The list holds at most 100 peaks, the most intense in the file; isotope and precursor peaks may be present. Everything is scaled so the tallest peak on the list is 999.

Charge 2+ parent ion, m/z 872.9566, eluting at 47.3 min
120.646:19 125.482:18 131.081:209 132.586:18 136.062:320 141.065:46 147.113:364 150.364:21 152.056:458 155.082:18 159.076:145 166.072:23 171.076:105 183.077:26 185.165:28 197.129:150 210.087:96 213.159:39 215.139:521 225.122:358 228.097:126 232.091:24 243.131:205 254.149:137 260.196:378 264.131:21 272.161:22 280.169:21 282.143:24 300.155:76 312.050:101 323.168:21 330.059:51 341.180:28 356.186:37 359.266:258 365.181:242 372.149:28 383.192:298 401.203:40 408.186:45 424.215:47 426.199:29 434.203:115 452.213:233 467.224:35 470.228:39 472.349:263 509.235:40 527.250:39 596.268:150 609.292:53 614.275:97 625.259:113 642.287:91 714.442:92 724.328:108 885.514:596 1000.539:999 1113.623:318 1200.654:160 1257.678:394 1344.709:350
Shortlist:
1. ELGTSGSIDGNNQLVIK 99%
PTMs: none | Formula: C73H125N21O28 | Precursor error: -0.9 ppm | Intensity explained: 67% | Species: Homo sapiens | Order not shown by the fragments: E1-L2, G10-N11, N12-Q13
Ion assignments:
m/z 147.113: y1
m/z 260.196: y2
m/z 359.266: y3
m/z 472.349: y4
m/z 714.442: y6
m/z 885.514: y8
m/z 1000.539: y9
m/z 1113.623: y10
m/z 1200.654: y11
m/z 1257.678: y12
m/z 1344.709: y13
m/z 243.131: b2
m/z 300.155: b3
m/z 401.203: b4
m/z 225.122: b2-H2O
m/z 282.143: b3-H2O
m/z 383.192: b4-H2O
m/z 470.228: b5-H2O
m/z 527.250: b6-H2O
m/z 614.275: b7-H2O
m/z 215.139: a2
m/z 272.161: a3
m/z 131.081: internal GT-CO
m/z 141.065: internal GT-H2O
m/z 159.076: internal GT
m/z 185.165: internal LV-CO
m/z 213.159: internal LV
m/z 232.091: internal SGS

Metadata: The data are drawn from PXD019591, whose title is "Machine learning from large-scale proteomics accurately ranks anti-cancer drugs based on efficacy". Sample species: Homo sapiens. Proteins were subjected to digestion with trypsin. The mass spectrometer used for acquisition was Q Exactive Plus.